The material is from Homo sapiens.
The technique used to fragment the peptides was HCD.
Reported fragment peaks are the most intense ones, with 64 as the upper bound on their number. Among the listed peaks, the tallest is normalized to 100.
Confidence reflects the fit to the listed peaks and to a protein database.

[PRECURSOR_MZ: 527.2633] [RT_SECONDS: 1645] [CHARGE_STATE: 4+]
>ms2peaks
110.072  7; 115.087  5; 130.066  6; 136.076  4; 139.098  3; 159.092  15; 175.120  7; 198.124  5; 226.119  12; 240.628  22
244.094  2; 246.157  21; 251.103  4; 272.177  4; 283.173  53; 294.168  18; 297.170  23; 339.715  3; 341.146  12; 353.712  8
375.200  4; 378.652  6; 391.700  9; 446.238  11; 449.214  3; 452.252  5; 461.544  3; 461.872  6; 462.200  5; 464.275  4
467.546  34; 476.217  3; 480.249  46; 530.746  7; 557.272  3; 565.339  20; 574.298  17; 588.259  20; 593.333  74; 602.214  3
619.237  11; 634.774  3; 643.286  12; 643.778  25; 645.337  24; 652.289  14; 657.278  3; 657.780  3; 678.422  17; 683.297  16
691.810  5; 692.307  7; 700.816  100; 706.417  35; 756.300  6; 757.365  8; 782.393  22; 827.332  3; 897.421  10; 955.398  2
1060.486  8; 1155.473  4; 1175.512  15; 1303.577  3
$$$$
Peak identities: y1 175.120; y2 246.157; y3 375.200; y4 446.238; y5 574.298; y6 645.337; y7 782.393; y7^2 391.700; y8 897.421; y8^2 449.214; y9 1060.486; y9^2 530.746; y10 1175.512; y10^2 588.259; y11 1303.577; y11^2 652.289; y12^2 700.816; y12^3 467.546; y13^2 757.365; b2 294.168; b3 480.249; b3^2 240.628; b4 593.333; b4^2 297.170; b5 706.417; b5^2 353.712; y5-NH3 557.272; y11-H2O^2 643.286; y11-NH3^2 643.778; y12-H2O^2 691.810; y12-NH3^2 692.307; a3 452.252; a4 565.339; a5 678.422; internal PQ-CO 198.124; internal PQ 226.119; internal QD 244.094; internal PQD 341.146; internal PQDYD 619.237; internal PQDYDH 756.300; imm H 110.072; imm Y 136.076; imm W 159.092
Potential peptides: {"RHWILPQDYDHAQAEAR": 0.99}
Mods: none
Elemental formula: C93H136N30O27
Monoisotopic mass: 2105.0191 Da
Share of listed intensity explained: 84%
Bonds covered: 15 of 16
From protein: Reticulocalbin-1 (RCN1, Q15293)
Protein's organism: Homo sapiens
Neutral mass: 2105.024 Da